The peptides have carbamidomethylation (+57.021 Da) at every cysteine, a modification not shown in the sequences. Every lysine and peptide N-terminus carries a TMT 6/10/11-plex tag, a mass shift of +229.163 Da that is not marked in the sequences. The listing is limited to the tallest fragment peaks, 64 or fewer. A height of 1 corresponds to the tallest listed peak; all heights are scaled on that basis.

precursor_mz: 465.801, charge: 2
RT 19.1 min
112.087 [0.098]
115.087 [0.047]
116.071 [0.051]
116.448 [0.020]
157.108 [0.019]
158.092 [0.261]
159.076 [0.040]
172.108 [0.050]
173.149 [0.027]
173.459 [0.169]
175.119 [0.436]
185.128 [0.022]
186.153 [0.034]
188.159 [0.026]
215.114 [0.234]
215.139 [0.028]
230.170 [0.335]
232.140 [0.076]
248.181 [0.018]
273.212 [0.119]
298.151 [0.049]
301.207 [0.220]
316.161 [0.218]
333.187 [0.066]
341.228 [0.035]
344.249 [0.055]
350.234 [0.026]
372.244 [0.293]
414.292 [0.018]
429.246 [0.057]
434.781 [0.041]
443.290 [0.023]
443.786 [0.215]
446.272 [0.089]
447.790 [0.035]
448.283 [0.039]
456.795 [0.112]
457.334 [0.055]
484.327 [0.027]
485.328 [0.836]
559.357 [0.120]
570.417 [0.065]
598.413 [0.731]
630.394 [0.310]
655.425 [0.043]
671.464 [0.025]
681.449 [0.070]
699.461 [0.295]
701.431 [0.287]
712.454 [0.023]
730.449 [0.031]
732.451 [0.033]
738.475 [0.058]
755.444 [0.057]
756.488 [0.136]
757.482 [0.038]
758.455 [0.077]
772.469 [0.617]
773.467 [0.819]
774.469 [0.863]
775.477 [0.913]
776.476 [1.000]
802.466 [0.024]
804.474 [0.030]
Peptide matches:
- AALLTGR	0.99
PTMs: only the fixed ones; Elemental formula: C38[13C]4H76N11[15N]O11; Intensity explained: 49%; Cleavages seen: 6 of 6; Precursor neutral mass: 929.587 Da
Annotated peaks:
485.33	b(3)
598.41	b(4)
175.12	y(1)
230.17	whole tag
630.39	y(6)
699.46	b(5)
372.24	b(2)
158.09	y(1)-NH3
215.11	y(2)-NH3
301.21	b(1)
316.16	y(3)-NH3
756.49	b(6)
559.36	y(5)
273.21	a(1)
456.80	precursor-H2O^2
112.09	immonium R-NH3
446.27	y(4)
232.14	y(2)
681.45	b(5)-H2O
333.19	y(3)
570.42	a(4)
738.48	b(6)-H2O
429.25	y(4)-NH3
457.33	a(3)
344.25	a(2)
159.08	int. TG
215.14	int. LT
671.46	a(5)
185.13	int. AL
157.11	y(1)-H2O

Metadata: This sample is of Homo sapiens origin. Conditions of this sample: material: sperm from semen; clinical group: normal. Digestion: trypsin. Instrument = Orbitrap Fusion; fragmentation = HCD.